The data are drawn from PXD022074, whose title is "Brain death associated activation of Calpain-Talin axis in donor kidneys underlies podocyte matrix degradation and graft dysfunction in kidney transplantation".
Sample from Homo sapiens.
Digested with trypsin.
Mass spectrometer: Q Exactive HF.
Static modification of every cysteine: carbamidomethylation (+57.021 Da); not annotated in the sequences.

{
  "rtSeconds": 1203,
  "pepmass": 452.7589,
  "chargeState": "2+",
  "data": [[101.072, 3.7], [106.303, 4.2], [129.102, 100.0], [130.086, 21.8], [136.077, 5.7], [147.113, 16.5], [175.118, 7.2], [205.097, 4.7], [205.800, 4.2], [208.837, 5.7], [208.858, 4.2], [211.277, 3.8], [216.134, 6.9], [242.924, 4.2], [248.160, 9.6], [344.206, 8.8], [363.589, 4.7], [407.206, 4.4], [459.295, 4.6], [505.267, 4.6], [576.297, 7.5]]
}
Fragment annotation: [(129.102, "y1-H2O"), (130.086, "y1-NH3"), (147.113, "y1"), (216.134, "b2"), (505.267, "y5"), (576.297, "y6")]
Proposed peptides:
- SKIADGSVK	very likely, 90%
Mods: none
Mass error: +0.8 ppm
Measured neutral mass: 903.503 Da
Order not shown by the fragments: S1-K2, D5-V8